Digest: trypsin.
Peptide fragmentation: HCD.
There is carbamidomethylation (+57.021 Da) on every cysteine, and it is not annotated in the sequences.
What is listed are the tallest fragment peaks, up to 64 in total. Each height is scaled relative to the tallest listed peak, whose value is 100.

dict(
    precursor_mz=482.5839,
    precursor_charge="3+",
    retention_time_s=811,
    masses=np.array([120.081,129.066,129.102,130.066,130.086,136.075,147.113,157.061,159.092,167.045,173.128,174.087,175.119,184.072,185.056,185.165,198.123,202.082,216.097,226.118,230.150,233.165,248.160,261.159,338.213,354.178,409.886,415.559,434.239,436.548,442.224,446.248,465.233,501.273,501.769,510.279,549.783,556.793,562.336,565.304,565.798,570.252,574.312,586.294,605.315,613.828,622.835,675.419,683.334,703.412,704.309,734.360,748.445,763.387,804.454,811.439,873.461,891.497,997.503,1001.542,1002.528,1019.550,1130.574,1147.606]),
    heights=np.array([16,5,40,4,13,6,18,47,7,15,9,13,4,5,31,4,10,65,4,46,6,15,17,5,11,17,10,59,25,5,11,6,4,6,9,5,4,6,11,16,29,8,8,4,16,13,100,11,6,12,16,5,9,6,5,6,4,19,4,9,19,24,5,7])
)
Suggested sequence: SNPQQSELKWTK
Est. probability: 99%
Modified residues: none
Elemental formula: C63H100N18O21
Monoisotopic mass: 1444.7310 Da
Error: -0.8 ppm
Explained intensity: 74%
Backbone bonds with an ion: 10 of 11
Labelled peaks: y10++ (622.84), b2+ (202.08), y10+++ (415.56), internal-PQ (226.12), y1-H2O+ (129.10), b2-NH3+ (185.06), y9-NH3++ (565.80), y3+ (434.24), y8+ (1019.55), y8-NH3+ (1002.53), y7+ (891.50), y1+ (147.11), internal-PQQ (354.18), y2+ (248.16), y9-H2O++ (565.30), y1-NH3+ (130.09), a2+ (174.09), y10-H2O++ (613.83), y5+ (675.42), y4+ (562.34), y5++ (338.21), internal-PQ-CO (198.12), y8-NH3++ (501.77), y8-H2O+ (1001.54), y9++ (574.31), internal-PQQSE (570.25), imm. W (159.09), y9+ (1147.61), y2-H2O+ (230.15), y8-H2O++ (501.27), internal-PQQSEL (683.33), y7++ (446.25), y9-NH3+ (1130.57), b2-H2O+ (184.07), y6+ (804.45), y8++ (510.28), internal-QS (216.10)